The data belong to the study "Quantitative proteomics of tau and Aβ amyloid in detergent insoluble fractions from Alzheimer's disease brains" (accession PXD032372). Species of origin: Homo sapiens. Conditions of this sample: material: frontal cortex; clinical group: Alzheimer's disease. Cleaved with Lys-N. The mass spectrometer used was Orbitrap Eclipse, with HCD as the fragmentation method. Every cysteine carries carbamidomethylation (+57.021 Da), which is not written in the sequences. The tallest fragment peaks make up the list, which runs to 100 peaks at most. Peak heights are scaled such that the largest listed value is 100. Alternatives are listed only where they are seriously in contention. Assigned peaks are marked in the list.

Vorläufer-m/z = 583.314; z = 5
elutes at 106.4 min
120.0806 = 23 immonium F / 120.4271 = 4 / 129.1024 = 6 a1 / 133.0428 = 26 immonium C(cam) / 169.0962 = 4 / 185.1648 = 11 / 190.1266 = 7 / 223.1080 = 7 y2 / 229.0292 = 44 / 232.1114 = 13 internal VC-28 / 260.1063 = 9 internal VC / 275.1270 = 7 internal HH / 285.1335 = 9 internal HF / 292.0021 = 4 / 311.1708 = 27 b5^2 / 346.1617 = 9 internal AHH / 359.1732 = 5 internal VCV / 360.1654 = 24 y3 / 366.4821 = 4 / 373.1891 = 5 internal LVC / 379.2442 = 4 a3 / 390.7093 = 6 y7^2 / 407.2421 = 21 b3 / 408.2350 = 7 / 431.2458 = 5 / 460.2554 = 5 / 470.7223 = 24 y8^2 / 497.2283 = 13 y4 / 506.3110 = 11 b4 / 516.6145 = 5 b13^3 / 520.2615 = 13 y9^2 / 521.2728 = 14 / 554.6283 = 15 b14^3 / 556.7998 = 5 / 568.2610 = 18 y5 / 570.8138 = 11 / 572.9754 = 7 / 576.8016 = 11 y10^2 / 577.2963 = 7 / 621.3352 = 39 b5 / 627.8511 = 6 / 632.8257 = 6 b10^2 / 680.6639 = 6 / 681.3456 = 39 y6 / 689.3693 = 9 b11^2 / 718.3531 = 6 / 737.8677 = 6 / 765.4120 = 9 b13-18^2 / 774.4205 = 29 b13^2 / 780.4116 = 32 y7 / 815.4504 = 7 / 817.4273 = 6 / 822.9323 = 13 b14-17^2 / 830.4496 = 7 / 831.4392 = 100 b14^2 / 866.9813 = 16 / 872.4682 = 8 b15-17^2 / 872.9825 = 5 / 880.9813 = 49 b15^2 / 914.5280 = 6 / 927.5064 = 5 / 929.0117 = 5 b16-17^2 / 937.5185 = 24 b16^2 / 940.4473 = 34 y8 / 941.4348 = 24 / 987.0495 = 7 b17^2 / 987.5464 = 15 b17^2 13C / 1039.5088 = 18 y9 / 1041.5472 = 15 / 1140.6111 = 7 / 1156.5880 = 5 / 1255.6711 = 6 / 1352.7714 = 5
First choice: (fo)-KLHVDPENFRLLGNVLVCVLAHHFG
Conf.: moderate, 65%